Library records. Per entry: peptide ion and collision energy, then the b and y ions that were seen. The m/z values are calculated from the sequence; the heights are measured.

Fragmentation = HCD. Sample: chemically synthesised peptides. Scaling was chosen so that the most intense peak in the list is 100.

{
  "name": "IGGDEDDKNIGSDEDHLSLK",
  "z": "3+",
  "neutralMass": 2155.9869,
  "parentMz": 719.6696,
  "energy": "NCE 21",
  "Mz": [147.113, 171.113, 228.134, 260.197, 343.161, 347.229, 421.224, 460.313, 472.204, 472.701, 478.738, 522.254, 529.243, 550.765, 557.754, 597.372, 601.270, 607.307, 658.784, 712.399, 728.376, 780.818, 785.889, 830.353, 843.402, 849.348, 905.890, 907.924, 944.396, 949.406, 956.468, 965.437, 993.948, 1005.948, 1022.459, 1043.500, 1057.480, 1100.522],
  "rel": [12, 19, 9, 6, 14, 13, 7, 5, 4, 6, 5, 8, 9, 21, 5, 8, 7, 5, 11, 7, 14, 8, 12, 6, 22, 9, 10, 24, 15, 10, 11, 5, 39, 12, 100, 17, 6, 34],
  "annotation": ["y1+", "b2+", "b3+", "y2+", "b4+", "y3+", "y7++", "y4+", "b5+", "b9++", "y8++", "y9++", "b10++", "y10++", "b11++", "y5+", "b12++", "y11++", "b13++", "y6+", "y13++", "b15++", "y14++", "b8+", "y15++", "b16++", "b17++", "y16++", "b9+", "b18++", "y8+", "y17++", "y18++", "b19++", "y19++", "y9+", "b10+", "y10+"]
}

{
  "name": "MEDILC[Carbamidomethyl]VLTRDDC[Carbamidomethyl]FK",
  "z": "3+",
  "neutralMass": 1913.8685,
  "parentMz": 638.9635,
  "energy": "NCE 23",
  "Mz": [147.113, 261.090, 294.181, 376.117, 420.687, 454.212, 471.211, 489.201, 527.753, 569.239, 577.287, 602.285, 657.302, 673.826, 684.266, 713.844, 731.339, 762.316, 770.387, 827.900, 840.367, 861.384, 892.421, 974.469],
  "rel": [1, 27, 1, 13, 1, 2, 2, 5, 2, 1, 2, 2, 17, 1, 1, 38, 1, 1, 15, 100, 1, 1, 38, 1],
  "annotation": ["y1+", "b2+", "y2+", "b3+", "y6++", "y3+", "y7++", "b4+", "y8++", "y4+", "y9++", "b5+", "y10++", "b11++", "y5+", "y11++", "b12++", "b6+", "y12++", "y13++", "y6+", "b7+", "y14++", "b8+"]
}

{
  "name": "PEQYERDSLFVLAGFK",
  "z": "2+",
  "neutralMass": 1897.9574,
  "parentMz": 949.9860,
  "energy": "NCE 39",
  "Mz": [147.113, 227.103, 294.181, 351.203, 355.161, 422.240, 503.217, 518.225, 535.324, 559.759, 633.293, 634.392, 647.267, 803.368, 918.395, 1005.427, 1118.511, 1265.580, 1364.648, 1477.732, 1605.791],
  "rel": [100, 40, 44, 73, 42, 68, 42, 7, 26, 32, 23, 7, 8, 10, 22, 22, 69, 76, 35, 12, 17],
  "annotation": ["y1+", "b2+", "y2+", "y3+", "b3+", "y4+", "b8++", "b4+", "y5+", "b9++", "b10++", "y6+", "b5+", "b6+", "b7+", "b8+", "b9+", "b10+", "b11+", "b12+", "b14+"]
}

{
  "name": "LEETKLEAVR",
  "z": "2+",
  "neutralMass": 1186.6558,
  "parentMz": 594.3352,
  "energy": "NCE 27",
  "Mz": [175.119, 243.134, 274.187, 345.224, 358.227, 372.177, 408.751, 473.272, 474.267, 537.793, 587.351, 601.319, 714.403, 715.446, 816.494, 843.446, 914.483, 945.536, 1013.551, 1074.579],
  "rel": [22, 83, 6, 25, 7, 28, 26, 78, 41, 83, 100, 11, 11, 45, 61, 8, 4, 65, 6, 8],
  "annotation": ["y1+", "b2+", "y2+", "y3+", "y6++", "b3+", "y7++", "y8++", "y4+", "y9++", "y5+", "b5+", "b6+", "y6+", "y7+", "b7+", "b8+", "y8+", "b9+", "y9+"]
}

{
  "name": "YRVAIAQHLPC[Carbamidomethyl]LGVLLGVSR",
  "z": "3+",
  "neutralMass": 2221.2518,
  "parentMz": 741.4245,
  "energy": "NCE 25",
  "Mz": [175.119, 418.241, 470.262, 526.804, 531.325, 575.330, 585.837, 603.361, 642.379, 644.409, 655.345, 710.908, 711.887, 740.398, 743.477, 789.932, 800.499, 802.457, 810.456, 846.474, 903.016, 913.583, 931.527, 939.516, 1052.600, 1170.666, 1283.750],
  "rel": [6, 6, 72, 100, 5, 5, 50, 3, 10, 4, 3, 4, 11, 9, 4, 5, 15, 18, 3, 6, 4, 6, 5, 18, 30, 99, 7],
  "annotation": ["y1+", "y4+", "b8++", "b9++", "y5+", "b10++", "y11++", "b5+", "y12++", "y6+", "b11++", "y13++", "b12++", "b13++", "y7+", "b14++", "y8+", "b7+", "y15++", "b15++", "b16++", "y9+", "b17++", "b8+", "b9+", "y11+", "y12+"]
}

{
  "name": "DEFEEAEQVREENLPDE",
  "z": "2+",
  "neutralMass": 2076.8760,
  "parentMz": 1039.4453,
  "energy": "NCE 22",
  "Mz": [245.077, 263.087, 360.140, 392.145, 473.224, 521.188, 587.267, 650.230, 716.310, 721.268, 746.315, 803.337, 845.352, 850.310, 859.879, 908.405, 917.411, 978.369, 1001.453, 1077.437, 1100.522, 1228.580, 1233.538, 1357.623, 1362.581, 1428.660, 1491.623, 1557.703, 1605.666, 1718.750],
  "rel": [3, 3, 100, 2, 10, 3, 2, 3, 1, 4, 1, 5, 1, 3, 13, 2, 1, 3, 12, 7, 5, 4, 3, 3, 2, 3, 3, 1, 4, 30],
  "annotation": ["b2+", "y2+", "y3+", "b3+", "y4+", "b4+", "y5+", "b5+", "y6+", "b6+", "b12++", "b13++", "y7+", "b7+", "b14++", "b15++", "y15++", "b8+", "y8+", "b9+", "y9+", "y10+", "b10+", "y11+", "b11+", "y12+", "b12+", "y13+", "b13+", "b14+"]
}

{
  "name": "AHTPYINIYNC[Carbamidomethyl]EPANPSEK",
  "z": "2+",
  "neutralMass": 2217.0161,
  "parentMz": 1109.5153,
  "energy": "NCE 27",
  "Mz": [147.113, 209.103, 276.155, 310.151, 460.240, 570.267, 574.283, 683.351, 742.373, 797.394, 871.416, 910.478, 954.943, 1005.467, 1031.446, 1073.542, 1073.997, 1145.489, 1187.584, 1308.552, 1347.615, 1421.637, 1476.658, 1535.679, 1644.748, 1648.764, 1758.790, 1908.880],
  "rel": [3, 56, 3, 100, 55, 5, 9, 8, 44, 5, 7, 15, 25, 26, 9, 10, 6, 15, 5, 25, 4, 6, 14, 21, 2, 6, 11, 35],
  "annotation": ["y1+", "b2+", "y2+", "b3+", "y4+", "b5+", "y5+", "b6+", "y7+", "b7+", "y8+", "b8+", "y16++", "y17++", "y9+", "b9+", "y18++", "y10+", "b10+", "y11+", "b11+", "y12+", "b12+", "y13+", "b14+", "y14+", "b15+", "y16+"]
}

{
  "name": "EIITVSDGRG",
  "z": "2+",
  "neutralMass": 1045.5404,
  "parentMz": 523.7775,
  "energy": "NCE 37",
  "Mz": [232.140, 243.134, 289.162, 295.648, 356.218, 404.189, 457.266, 491.221, 590.289, 691.337, 804.421, 917.505],
  "rel": [1, 33, 57, 1, 3, 7, 1, 61, 49, 100, 58, 1],
  "annotation": ["y2+", "b2+", "y3+", "y6++", "b3+", "y4+", "b4+", "y5+", "y6+", "y7+", "y8+", "y9+"]
}

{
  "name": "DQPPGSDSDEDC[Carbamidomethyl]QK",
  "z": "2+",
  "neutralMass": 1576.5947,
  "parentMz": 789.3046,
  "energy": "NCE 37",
  "Mz": [147.113, 244.093, 275.171, 341.146, 435.202, 438.198, 550.229, 619.236, 667.762, 679.272, 794.299, 881.331, 996.357, 1083.390, 1140.411, 1237.464, 1334.516],
  "rel": [11, 47, 6, 2, 27, 1, 12, 61, 100, 16, 7, 22, 8, 10, 29, 40, 14],
  "annotation": ["y1+", "b2+", "y2+", "b3+", "y3+", "b4+", "y4+", "y11++", "y12++", "y5+", "y6+", "y7+", "y8+", "y9+", "y10+", "y11+", "y12+"]
}

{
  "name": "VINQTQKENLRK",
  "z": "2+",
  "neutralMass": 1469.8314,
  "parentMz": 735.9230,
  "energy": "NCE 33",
  "Mz": [213.160, 303.214, 327.203, 416.298, 455.261, 508.796, 530.341, 556.309, 572.825, 629.847, 659.383, 662.870, 686.389, 787.478, 915.537, 941.505, 1016.585, 1144.643, 1258.686],
  "rel": [23, 8, 14, 5, 5, 6, 17, 5, 10, 100, 25, 16, 38, 28, 29, 4, 47, 15, 33],
  "annotation": ["b2+", "y2+", "b3+", "y3+", "b4+", "y8++", "y4+", "b5+", "y9++", "y10++", "y5+", "b11++", "y11++", "y6+", "y7+", "b8+", "y8+", "y9+", "y10+"]
}

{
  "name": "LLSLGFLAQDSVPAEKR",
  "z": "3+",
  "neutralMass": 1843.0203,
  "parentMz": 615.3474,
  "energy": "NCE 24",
  "Mz": [175.119, 227.175, 300.677, 303.214, 314.207, 350.211, 393.727, 427.292, 451.241, 484.313, 503.294, 515.270, 550.788, 600.346, 607.330, 631.381, 680.865, 699.415, 709.375, 744.465, 765.917, 786.447, 809.433, 815.503, 865.975, 901.474, 1029.532, 1058.588, 1100.569, 1145.620, 1213.654],
  "rel": [1, 16, 2, 1, 4, 1, 1, 1, 1, 1, 1, 1, 3, 8, 4, 1, 6, 1, 33, 1, 11, 2, 100, 1, 8, 2, 1, 1, 2, 1, 1],
  "annotation": ["y1+", "b2+", "y5++", "y2+", "b3+", "y6++", "y7++", "b4+", "y8++", "b5+", "y4+", "y9++", "y10++", "y5+", "y11++", "b6+", "y12++", "y6+", "y13++", "b7+", "y14++", "y7+", "y15++", "b8+", "y16++", "y8+", "y9+", "b10+", "y10+", "b11+", "y11+"]
}